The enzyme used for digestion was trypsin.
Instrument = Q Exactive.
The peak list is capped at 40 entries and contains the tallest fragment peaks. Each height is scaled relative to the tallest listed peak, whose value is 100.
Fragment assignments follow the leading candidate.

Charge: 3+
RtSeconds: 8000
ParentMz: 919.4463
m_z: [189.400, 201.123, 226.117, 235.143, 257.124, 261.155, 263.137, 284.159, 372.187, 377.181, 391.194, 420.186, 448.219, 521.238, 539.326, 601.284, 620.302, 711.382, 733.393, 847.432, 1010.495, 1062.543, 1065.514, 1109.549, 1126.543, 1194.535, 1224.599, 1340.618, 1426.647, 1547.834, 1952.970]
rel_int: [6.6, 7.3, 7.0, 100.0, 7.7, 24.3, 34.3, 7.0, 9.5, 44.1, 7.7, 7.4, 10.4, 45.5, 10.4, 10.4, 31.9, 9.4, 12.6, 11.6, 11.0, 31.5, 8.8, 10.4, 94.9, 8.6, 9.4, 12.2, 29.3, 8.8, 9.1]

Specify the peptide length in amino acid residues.
It has 25 residues.

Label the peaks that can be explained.
* 201.123 = internal-IS
* 235.143 = a2
* 257.124 = internal-NAA
* 261.155 = y2
* 263.137 = b2
* 372.187 = y3-H2O
* 377.181 = b3
* 391.194 = internal-YNI
* 448.219 = b4
* 521.238 = y4
* 620.302 = b6
* 733.393 = y6
* 847.432 = y7
* 1010.495 = y8
* 1224.599 = y10
* 1426.647 = y12

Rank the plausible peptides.
YVNAATGKPAPM[Oxidation]ISDDVYNIVMENK, probability 0.99

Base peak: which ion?
m/z 235.143 = a2; the first 2 residues (YV), charge 1+, minus CO.

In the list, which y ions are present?
y2, y4, y6, y7, y8, y10 and y12.

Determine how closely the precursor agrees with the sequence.
Calculated m/z 919.4472 implies an error of -1.0 ppm.